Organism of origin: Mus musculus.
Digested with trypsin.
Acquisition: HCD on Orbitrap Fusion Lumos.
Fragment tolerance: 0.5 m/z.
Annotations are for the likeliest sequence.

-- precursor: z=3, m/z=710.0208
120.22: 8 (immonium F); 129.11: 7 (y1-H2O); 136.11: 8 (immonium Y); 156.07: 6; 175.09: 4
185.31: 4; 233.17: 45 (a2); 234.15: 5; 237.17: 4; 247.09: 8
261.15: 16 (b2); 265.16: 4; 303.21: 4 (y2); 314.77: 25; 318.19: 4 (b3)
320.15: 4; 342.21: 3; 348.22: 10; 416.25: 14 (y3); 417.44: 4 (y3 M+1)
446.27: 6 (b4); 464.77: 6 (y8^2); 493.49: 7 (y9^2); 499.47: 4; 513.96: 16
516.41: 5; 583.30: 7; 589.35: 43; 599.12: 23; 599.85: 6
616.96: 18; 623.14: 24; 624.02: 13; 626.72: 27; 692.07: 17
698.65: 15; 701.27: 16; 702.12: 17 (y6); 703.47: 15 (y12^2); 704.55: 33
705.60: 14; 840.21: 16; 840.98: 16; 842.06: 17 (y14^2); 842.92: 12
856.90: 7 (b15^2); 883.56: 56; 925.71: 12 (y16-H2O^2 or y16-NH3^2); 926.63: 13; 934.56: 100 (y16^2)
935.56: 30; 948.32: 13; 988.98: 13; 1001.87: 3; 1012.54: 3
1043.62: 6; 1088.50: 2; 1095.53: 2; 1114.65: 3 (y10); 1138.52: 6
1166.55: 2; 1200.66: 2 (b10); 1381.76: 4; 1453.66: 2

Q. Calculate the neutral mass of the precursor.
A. 2127.041 Da [(m/z − 1.00728) × 3].

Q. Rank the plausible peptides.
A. FLGQNYYKEGPEGNDIRK, 0.99

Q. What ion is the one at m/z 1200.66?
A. Ion: b10. m/z: 1200.66. Corresponds to the first 10 residues (FLGQNYYKEG), charge 1+.

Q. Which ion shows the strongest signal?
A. m/z 934.56 is identified as y16^2, representing the last 16 residues (GQNYYKEGPEGNDIRK), charge 2+.

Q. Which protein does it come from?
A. AMP deaminase 3 (Ampd3, O08739), residues 713 to 730.

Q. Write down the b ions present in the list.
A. b2, b3, b4, b10 and b15.